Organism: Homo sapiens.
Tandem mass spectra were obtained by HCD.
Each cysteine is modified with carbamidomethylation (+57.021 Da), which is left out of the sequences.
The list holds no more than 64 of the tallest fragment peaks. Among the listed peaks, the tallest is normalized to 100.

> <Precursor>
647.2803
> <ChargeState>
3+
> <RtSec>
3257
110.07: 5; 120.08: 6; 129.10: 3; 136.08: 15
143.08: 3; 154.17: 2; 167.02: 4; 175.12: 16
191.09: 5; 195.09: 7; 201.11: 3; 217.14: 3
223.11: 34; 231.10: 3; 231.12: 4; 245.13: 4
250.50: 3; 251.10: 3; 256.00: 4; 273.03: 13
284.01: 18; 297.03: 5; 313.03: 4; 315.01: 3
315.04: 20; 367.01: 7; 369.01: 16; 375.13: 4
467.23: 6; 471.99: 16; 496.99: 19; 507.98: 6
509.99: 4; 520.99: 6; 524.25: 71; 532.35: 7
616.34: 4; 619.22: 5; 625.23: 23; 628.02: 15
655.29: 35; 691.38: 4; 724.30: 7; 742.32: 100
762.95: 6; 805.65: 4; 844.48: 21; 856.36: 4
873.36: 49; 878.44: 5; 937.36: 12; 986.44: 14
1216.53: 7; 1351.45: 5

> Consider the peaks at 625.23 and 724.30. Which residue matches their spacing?
A gap of 99.07 fits valine (V), residue mass 99.07.

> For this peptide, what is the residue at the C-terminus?
It is arginine (R).

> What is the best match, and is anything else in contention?
* SYENMVTEIMSMGYER | high, 99%

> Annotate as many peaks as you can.
175.12 = y1 +R, 467.23 = y3 +YE, 524.25 = y4 +G, 655.29 = y5 +M, 742.32 = y6 +S, 873.36 = y7 +M, 986.44 = y8 +I, 1216.53 = y10 +TE, 251.10 = b2 +SY, 625.23 = b5 +ENM, 724.30 = b6 +V, 937.36 = b8-17, 223.11 = a2, 217.14 = IM-28 internal, 231.10 = TE internal, 231.12 = MV internal, 245.13 = IM internal, 375.13 = ENM internal, 136.08 = immonium Y

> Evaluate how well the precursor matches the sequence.
Compared with the calculated m/z (647.2793), the error amounts to +1.5 ppm.

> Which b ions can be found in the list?
b2, b5 and b6.

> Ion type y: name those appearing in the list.
y1, y3, y4, y5, y6, y7, y8 and y10.